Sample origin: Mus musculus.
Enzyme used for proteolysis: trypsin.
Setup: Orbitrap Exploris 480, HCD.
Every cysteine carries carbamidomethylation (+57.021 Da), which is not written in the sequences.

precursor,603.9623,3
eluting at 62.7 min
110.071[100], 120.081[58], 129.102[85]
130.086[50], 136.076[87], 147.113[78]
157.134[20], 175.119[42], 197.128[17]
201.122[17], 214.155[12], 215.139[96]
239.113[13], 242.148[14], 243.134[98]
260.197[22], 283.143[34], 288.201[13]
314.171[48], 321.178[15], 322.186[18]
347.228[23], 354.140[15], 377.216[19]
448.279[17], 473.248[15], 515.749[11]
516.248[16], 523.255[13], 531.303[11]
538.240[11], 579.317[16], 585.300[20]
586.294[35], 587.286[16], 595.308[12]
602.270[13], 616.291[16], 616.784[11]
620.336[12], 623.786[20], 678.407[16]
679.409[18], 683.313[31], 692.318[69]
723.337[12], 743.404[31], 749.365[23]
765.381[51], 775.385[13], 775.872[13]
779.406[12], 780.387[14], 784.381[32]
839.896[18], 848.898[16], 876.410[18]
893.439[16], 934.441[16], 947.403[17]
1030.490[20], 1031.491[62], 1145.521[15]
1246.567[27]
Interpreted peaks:
imm(H) 110.071
b(2) 243.134
a(2) 215.139
y(1)-H2O 129.102
y(1) 147.113
y(12)++ 692.318
y(7) 765.381
y(1)-NH3 130.086
b(3) 314.171
y(14)++ 784.381
y(12)-H2O++ 683.313
y(11) 1246.567
y(3) 347.228
y(2) 260.197
y(9) 1030.490
y(11)++ 623.786
y(8)-NH3 876.410
y(15)-H2O++ 839.896
int AIH 322.186
int SL 201.122
y(4) 448.279
y(5) 579.317
y(15)++ 848.898
y(8) 893.439
b(11)++ 616.291
int HTD 354.140
y(10) 1145.521
b(7) 780.387
b(9)++ 523.255
int HT 239.113
y(14)-NH3++ 775.872
y(9)++ 515.749
Best candidate: LEAIHTDHQGEMTSLK (99%)
Chemical formula: C76H124N22O27S; Calculated monoisotopic mass: 1808.8727 Da; Error: -4.2 ppm; Cleavages seen: 14 of 15; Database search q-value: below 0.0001; Taxon: Mus musculus